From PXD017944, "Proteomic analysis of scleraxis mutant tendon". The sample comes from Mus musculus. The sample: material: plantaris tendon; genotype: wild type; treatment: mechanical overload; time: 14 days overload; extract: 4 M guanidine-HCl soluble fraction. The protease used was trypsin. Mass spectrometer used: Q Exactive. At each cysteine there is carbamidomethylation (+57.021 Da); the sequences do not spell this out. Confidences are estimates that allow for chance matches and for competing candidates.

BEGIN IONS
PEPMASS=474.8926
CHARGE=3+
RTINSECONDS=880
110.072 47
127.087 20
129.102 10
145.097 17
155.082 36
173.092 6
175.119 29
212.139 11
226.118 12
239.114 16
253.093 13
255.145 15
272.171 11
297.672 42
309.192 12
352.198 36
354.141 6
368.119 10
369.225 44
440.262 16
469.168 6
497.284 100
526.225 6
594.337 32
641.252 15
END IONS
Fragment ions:
175.119,y1 +R
272.171,y2 +P
369.225,y3 +P
440.262,y4 +A
497.284,y5 +G
594.337,y6 +P
297.672,y6++
173.092,b2 +TA
526.225,b5 +THD
641.252,b6 +D
255.145,y2-NH3
352.198,y3-NH3
155.082,b2-H2O
145.097,a2
226.118,internal-PGA
239.114,internal-TH
253.093,internal-HD
354.141,internal-THD
368.119,internal-HDD
469.168,internal-THDD
110.072,imm(H)
Proposed sequence: TATHDDTSPGAPPR (0.99)
Precursor mass error: +1.7 ppm
Explained intensity: 91%
Bonds covered: 9 of 13
Observed mass: 1421.656 Da
Residues whose order the peaks leave open: T1-A2, T3-D5, T7-S8